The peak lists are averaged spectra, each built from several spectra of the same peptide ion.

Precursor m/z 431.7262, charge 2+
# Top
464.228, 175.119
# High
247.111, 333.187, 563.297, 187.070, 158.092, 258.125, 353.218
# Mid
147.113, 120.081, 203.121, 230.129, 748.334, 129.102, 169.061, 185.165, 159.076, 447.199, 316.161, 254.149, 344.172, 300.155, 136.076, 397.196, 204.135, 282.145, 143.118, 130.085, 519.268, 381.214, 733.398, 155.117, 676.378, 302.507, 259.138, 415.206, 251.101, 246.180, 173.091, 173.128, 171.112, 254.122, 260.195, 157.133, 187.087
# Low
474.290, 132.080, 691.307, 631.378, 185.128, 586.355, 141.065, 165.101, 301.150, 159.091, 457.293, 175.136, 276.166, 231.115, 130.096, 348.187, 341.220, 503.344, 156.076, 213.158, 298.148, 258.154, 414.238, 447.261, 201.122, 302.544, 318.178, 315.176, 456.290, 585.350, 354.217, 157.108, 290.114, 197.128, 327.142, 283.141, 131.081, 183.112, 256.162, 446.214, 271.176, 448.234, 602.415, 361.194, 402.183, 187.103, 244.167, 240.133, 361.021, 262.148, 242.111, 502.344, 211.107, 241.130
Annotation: 143.118 is internal-GL-28, 157.108 is y1-18, 158.092 is y1-17, 159.076 is a2, 169.061 is b2-18, 171.112 is internal-GL, 175.119 is y1, 185.165 is internal-LV-28, 187.070 is b2, 203.121 is internal-VM-28, 213.158 is internal-LV, 231.115 is internal-VM, 258.154 is y2-18, 259.138 is y2-17, 276.166 is y2, 290.114 is internal-MGT, 300.155 is b3, 315.176 is y3-18, 316.161 is y3-17, 333.187 is y3, 381.214 is b4-18, 446.214 is y4-18, 447.199 is y4-17, 464.228 is y4, 563.297 is y5, 676.378 is y6, 733.398 is y7
Call: EGLVMGTR (prob. 99%)
Elemental formula: C35H63N11O12S
Theoretical neutral mass: 861.4378 Da
Share of listed intensity explained: 54%
Bonds covered: 7 of 7
Protein match: Acetate kinase (ackA, P0A6A3)
Protein positions: 236-243
Species: Escherichia coli

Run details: Species: Escherichia coli. The technique used to fragment the peptides was HCD.